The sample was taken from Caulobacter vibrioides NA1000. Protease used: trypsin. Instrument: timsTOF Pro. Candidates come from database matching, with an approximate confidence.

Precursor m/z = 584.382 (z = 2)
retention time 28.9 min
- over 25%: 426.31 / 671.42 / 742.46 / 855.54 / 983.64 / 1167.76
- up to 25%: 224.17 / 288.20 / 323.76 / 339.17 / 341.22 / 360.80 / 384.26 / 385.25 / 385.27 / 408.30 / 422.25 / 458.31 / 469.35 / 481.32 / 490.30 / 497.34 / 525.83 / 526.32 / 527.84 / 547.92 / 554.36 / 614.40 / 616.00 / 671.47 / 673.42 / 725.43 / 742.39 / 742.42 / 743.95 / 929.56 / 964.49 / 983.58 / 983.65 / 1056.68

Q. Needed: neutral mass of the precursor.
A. 1166.749 Da, found by subtracting 1.00728 from the m/z and multiplying the difference by 2.

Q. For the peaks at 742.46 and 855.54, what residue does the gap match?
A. The gap comes to 113.08. The residue that fits is leucine or isoleucine (L/I), residue mass 113.08.

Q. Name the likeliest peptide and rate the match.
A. LAKLAGGVAVIR (confidence 99%)

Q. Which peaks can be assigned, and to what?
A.
mz,ion
288.20,y2
458.31,y4
614.40,y6
671.42,y7
742.46,y8
855.54,y9
983.64,y10
527.84,y11^2+
426.31,b4
497.34,b5
554.36,b6
725.43,y8-NH3
408.30,b4-H2O
469.35,a5
1167.76,p